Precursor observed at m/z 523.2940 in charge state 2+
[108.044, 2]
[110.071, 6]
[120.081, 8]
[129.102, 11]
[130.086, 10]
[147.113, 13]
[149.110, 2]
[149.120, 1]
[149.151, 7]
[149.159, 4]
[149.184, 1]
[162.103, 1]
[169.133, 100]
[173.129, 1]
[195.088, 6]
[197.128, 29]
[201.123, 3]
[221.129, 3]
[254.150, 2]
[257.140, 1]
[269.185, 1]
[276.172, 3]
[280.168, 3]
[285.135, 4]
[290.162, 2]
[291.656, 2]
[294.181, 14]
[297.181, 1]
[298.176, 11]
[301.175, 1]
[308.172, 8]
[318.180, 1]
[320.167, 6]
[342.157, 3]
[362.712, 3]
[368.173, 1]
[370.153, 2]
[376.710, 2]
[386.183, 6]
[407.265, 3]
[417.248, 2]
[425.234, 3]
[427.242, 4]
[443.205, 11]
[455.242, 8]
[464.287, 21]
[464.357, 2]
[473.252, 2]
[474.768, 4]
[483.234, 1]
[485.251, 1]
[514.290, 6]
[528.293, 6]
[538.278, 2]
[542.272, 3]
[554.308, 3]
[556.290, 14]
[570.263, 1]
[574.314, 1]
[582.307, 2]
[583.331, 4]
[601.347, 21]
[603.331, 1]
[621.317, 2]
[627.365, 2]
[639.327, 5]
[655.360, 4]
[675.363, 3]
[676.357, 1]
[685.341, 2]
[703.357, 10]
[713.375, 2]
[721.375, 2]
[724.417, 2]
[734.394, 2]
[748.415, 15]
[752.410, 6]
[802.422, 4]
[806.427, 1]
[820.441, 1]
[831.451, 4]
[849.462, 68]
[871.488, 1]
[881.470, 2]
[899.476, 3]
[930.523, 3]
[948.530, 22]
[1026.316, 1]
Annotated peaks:
imm(H): 110.071
imm(F): 120.081
y1-H2O: 129.102
y1-NH3: 130.086
y1: 147.113
a2: 169.133
int VT-CO: 173.129
int HG: 195.088
b2: 197.128
int VT: 201.123
int FH-CO: 257.140
y2-H2O: 276.172
b3-H2O: 280.168
int FH: 285.135
b5++: 291.656
y2: 294.181
b3: 298.176
y5++: 301.175
int HGL: 308.172
int GLF: 318.180
b6++: 320.167
int FHG: 342.157
int TFH-H2O: 368.173
b7++: 376.710
int TFH: 386.183
y3: 407.265
y7++: 425.234
int TFHG: 443.205
int FHGL: 455.242
y4: 464.287
y8++: 474.768
int VTFH: 485.251
p-H2O++: 514.290
a5: 554.308
b5: 582.307
y5: 601.347
b6-H2O: 621.317
b6: 639.327
a7: 724.417
b7-H2O: 734.394
y6: 748.415
b7: 752.410
y7-H2O: 831.451
y7: 849.462
a8: 871.488
b8-H2O: 881.470
b8: 899.476
y8-H2O: 930.523
y8: 948.530
Proposed sequence: PVTFHGLFK
Confidence: very strong
Other candidates: none
Theoretical neutral mass: 1044.5757 Da; Error: -2.1 ppm; Matched intensity: 81%; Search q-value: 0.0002; Protein match: Retinoid isomerohydrolase (RPE65, Q16518); Organism: Homo sapiens; Measured neutral mass: 1044.573 Da; Residues whose order the peaks leave open: none

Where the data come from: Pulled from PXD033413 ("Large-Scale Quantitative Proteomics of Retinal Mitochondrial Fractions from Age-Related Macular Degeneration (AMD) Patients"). The sample material stems from Homo sapiens. The sample: material: retinal pigment epithelium, organelle-enriched fraction; clinical group: early AMD (Minnesota Grading System stage 2). The proteins underwent trypsin digestion. Recorded on Orbitrap Fusion Lumos.